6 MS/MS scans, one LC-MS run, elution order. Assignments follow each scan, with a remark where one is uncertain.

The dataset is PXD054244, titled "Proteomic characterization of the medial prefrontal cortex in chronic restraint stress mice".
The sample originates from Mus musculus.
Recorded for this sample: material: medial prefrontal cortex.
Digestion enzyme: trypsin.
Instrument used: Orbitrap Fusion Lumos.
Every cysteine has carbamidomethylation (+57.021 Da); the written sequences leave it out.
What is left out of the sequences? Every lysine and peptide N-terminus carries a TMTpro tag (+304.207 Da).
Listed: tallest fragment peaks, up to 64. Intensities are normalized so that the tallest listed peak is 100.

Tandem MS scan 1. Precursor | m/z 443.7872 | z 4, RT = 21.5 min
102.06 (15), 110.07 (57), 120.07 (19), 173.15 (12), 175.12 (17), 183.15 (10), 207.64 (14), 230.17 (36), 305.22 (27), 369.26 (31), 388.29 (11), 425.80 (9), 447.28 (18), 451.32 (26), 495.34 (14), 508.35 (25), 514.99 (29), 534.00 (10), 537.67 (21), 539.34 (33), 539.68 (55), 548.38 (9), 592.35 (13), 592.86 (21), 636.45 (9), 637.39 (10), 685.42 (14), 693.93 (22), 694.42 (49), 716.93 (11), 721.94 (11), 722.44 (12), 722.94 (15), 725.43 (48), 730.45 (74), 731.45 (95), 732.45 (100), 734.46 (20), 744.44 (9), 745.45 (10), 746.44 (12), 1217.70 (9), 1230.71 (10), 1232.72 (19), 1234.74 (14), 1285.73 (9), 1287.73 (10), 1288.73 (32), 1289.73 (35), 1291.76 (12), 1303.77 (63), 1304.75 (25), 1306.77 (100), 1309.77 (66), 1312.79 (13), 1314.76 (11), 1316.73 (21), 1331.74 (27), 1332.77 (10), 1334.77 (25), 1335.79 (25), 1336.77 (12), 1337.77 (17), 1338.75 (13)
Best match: KLREEGK
Confidence in the match: likely
Identified fragments: y1+ +K (451.32), y2+ +G (508.35), y3+ +E (637.39), b1++ +K (369.26), b2++ +L (425.80), b3-NH3++ (495.34), imm(E) (102.06), whole tag (305.22)

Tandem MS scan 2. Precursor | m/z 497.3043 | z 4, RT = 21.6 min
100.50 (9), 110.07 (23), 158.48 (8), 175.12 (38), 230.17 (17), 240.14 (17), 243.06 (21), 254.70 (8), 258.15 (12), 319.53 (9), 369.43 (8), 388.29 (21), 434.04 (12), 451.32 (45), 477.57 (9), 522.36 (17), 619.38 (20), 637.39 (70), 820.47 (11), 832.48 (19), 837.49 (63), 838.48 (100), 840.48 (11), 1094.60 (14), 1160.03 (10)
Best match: no peptide assigned

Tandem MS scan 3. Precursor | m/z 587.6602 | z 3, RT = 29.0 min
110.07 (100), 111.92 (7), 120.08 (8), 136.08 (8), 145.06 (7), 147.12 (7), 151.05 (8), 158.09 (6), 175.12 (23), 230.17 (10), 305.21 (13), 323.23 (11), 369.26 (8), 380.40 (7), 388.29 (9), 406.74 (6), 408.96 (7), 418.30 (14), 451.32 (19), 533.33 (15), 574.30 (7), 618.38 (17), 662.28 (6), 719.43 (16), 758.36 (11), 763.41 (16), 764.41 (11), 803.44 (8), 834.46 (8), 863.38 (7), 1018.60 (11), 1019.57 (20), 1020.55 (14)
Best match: no peptide assigned

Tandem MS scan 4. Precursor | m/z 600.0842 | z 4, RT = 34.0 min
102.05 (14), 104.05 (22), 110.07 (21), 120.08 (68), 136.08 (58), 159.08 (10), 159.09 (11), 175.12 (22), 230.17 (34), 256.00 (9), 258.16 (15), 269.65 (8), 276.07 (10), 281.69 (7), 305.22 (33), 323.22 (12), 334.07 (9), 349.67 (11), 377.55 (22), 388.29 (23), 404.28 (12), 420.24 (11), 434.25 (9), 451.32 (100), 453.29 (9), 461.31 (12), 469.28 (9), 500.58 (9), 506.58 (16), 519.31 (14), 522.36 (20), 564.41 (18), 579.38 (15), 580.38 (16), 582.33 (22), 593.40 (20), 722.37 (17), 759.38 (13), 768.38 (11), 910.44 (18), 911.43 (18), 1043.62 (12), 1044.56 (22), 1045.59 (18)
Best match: unidentified

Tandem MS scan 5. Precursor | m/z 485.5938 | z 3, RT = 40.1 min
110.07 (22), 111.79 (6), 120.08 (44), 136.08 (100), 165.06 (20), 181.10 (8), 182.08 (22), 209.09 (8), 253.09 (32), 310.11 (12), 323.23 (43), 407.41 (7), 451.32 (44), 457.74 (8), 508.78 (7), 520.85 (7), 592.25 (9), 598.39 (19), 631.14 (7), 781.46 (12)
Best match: unknown

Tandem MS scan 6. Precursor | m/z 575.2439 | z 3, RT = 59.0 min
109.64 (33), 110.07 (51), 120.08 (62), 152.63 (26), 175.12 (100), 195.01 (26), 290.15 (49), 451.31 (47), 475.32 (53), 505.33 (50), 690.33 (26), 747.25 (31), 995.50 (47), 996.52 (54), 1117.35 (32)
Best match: not identified